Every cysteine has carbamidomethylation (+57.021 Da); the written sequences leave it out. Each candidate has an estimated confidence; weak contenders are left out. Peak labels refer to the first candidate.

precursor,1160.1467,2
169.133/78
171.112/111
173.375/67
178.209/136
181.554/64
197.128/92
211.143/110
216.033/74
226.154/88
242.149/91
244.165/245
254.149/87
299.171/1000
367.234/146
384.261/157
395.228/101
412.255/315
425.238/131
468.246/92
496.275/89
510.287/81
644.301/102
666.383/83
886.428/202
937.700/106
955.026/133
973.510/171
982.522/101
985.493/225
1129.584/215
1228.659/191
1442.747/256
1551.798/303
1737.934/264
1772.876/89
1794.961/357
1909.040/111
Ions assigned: y2 +PK (244.17), y9 (982.52), y10 +F (1129.58), y11 +V (1228.66), y13 +DV (1442.75), y16 +PVV (1737.93), y17 +G (1794.96), b2 +VA (171.11), b3 +Q (299.17), b4 +I (412.26), y2-H2O (226.15), b4-NH3 (395.23), b19-NH3++ (973.51), a4 (384.26), int. PV-CO (169.13), int. PV (197.13), int. LP (211.14), int. QI (242.15), int. GPV (254.15), int. IGPV (367.23), int. PVVDV (510.29)
Top candidate: VAQIIGPVVDVVFN[-17.0265]GKDVELPK
Confidence in the match: 35%
Lower-ranked matches: nothing close
Measured neutral mass: 2318.279 Da

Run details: Taxon: Flavobacterium johnsoniae UW101. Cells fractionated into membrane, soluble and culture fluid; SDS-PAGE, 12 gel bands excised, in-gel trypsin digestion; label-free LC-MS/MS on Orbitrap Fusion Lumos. Recorded for this sample: strain: UW101; extract: SDS-PAGE gel bands, trypsin digest. Protease for the digest: trypsin. Instrument for these spectra: Orbitrap Fusion Lumos.